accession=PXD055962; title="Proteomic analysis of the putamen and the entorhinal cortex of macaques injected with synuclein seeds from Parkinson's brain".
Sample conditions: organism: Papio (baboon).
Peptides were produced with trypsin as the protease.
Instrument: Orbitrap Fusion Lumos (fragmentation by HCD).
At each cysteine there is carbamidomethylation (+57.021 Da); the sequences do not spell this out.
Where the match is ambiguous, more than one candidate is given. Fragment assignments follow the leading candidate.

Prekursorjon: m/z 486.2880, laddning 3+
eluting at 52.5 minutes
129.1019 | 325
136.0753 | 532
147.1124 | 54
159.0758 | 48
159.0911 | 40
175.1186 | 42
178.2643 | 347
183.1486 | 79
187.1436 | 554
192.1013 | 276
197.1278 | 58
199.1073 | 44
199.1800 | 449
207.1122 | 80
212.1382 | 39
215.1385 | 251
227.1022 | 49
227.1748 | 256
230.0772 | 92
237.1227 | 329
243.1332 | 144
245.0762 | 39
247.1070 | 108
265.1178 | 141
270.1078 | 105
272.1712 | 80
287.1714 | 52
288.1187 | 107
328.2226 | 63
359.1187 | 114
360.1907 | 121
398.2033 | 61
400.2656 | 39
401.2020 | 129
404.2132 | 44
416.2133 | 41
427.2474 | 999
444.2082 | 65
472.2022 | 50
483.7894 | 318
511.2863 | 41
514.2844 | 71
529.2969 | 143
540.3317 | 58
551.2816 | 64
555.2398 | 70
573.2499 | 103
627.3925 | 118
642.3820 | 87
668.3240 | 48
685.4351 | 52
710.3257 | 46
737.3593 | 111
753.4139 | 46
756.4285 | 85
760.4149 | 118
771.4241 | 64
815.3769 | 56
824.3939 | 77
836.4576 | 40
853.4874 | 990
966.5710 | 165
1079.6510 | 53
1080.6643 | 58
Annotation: imm Y (136.0753) | y1 (175.1186) | internal-TI-CO (187.1436) | internal-TI-H2O (197.1278) | internal-PE-CO (199.1073) | internal-II-CO (199.1800) | internal-TI (215.1385) | internal-PE (227.1022) | internal-II (227.1748) | a2 (237.1227) | b2-H2O (247.1070) | b2 (265.1178) | y2 (272.1712) | internal-TII (328.2226) | b3-H2O (360.1907) | y3 (400.2656) | y7^2 (427.2474) | y8^2 (483.7894) | y9^2 (540.3317) | y5 (627.3925) | y6 (756.4285) | y7-NH3 (836.4576) | y7 (853.4874) | y8 (966.5710) | y9 (1079.6510)
First choice: YTIIIPENLKPR (confident)
Calculated monoisotopic mass: 1455.8449 Da | Precursor error: -1.9 ppm | Measured neutral mass: 1455.842 Da
Probably mixed in: FSWFAGEK [z=2] - y1 (147.1124) | y4 (404.2132) | y5 (551.2816) | y6 (737.3593) | y7 (824.3939)